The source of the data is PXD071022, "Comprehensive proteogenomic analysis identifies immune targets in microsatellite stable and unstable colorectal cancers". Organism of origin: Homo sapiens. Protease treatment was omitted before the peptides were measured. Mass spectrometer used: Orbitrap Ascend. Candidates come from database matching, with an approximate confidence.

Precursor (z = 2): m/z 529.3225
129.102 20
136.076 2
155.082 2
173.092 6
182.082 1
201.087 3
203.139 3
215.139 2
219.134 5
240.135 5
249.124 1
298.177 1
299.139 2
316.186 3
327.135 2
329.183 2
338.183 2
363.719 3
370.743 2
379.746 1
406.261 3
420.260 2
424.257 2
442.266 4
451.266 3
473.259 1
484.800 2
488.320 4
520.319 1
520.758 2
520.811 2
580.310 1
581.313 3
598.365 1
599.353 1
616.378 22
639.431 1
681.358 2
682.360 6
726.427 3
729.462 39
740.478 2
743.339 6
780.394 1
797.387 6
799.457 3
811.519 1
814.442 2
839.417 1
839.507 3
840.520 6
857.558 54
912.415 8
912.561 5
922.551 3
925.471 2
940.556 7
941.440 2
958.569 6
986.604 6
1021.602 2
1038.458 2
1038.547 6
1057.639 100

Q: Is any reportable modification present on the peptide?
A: No modification to report.

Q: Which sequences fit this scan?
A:
  AEKLQRITV	99%

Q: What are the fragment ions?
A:
* 173.092 = a2
* 201.087 = b2
* 215.139 = internal IT
* 219.134 = y2
* 329.183 = b3
* 363.719 = b6 2+
* 420.260 = b7 2+
* 424.257 = b4-H2O
* 442.266 = b4
* 484.800 = y8-H2O 2+
* 488.320 = y4
* 520.319 = parent-H2O 2+
* 520.811 = parent-NH3 2+
* 598.365 = y5-H2O
* 599.353 = y5-NH3
* 616.378 = y5
* 726.427 = b6
* 729.462 = y6
* 811.519 = a7
* 839.507 = b7
* 857.558 = y7
* 912.561 = a8
* 922.551 = b8-H2O
* 940.556 = b8
* 986.604 = y8
* 1057.639 = parent

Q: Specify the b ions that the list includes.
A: b2, b3, b4, b6, b7 and b8.

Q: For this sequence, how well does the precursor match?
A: The calculated m/z is 529.3218, so the error is +1.2 ppm.

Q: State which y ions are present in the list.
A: y2, y4, y5, y6, y7 and y8.